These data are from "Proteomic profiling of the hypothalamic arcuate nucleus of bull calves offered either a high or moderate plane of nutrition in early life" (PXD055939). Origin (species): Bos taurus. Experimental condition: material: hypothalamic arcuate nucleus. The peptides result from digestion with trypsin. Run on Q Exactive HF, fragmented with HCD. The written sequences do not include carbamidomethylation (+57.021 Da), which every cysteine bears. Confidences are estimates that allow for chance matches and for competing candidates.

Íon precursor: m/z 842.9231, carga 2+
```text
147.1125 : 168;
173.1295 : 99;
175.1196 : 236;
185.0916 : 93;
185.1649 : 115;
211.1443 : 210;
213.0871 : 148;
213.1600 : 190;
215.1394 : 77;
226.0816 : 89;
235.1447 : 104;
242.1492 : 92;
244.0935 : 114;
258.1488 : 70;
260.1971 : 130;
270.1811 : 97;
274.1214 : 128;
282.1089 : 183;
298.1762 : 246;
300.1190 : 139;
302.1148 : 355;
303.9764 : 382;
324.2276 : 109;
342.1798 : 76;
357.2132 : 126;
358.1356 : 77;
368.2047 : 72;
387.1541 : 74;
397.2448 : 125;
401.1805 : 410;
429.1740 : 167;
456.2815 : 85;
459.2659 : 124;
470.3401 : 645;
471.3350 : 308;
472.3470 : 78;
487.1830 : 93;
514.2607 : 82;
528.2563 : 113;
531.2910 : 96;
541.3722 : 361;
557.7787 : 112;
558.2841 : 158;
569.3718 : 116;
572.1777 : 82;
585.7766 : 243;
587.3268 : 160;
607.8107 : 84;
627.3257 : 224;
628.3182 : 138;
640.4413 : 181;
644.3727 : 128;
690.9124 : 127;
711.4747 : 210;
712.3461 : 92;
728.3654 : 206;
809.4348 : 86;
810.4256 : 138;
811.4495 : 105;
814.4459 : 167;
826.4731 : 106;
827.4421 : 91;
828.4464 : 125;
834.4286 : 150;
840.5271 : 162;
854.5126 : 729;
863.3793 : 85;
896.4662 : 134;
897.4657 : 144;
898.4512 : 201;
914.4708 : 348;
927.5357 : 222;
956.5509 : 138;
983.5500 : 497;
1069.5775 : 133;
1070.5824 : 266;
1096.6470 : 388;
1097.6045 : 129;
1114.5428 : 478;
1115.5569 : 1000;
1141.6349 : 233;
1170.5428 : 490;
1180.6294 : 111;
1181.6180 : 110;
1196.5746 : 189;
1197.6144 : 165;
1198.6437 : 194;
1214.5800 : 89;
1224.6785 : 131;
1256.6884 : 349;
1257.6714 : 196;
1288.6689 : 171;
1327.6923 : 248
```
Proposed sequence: DGANACIEPLLQIDR (prob. 0.99)
Precursor mass error: +3.9 ppm
Source protein: Transient receptor potential cation channel subfamily V member 2 (TRPV2, Q5EA32)
Position in protein: 129-143
Protein's organism: Bos taurus
Measured neutral mass: 1683.832 Da
Order taken from the database: D1-A3, P9-L10, Q12-D14
Fragment annotation: 175.1196: y(1), 226.0816: b(3)-H2O, 244.0935: b(3), 358.1356: b(4), 401.1805: a(5), 429.1740: b(5), 514.2607: y(4)-NH3, 531.2910: y(4), 572.1777: b(6)-NH3, 644.3727: y(5), 854.5126: y(7), 983.5500: y(8), 1096.6470: y(9), 1256.6884: y(10), 1327.6923: y(11)
Likely interfering peptide: YVQHVSLSPDSIQNDEAVAPLLK (3+, m/z 841.78): 147.1125: y(1), 260.1971: y(2), 528.2563: b(4), 541.3722: y(5), 627.3257: b(5), 640.4413: y(6), 711.4747: y(7), 827.4421: b(7), 840.5271: y(8), 914.4708: b(8)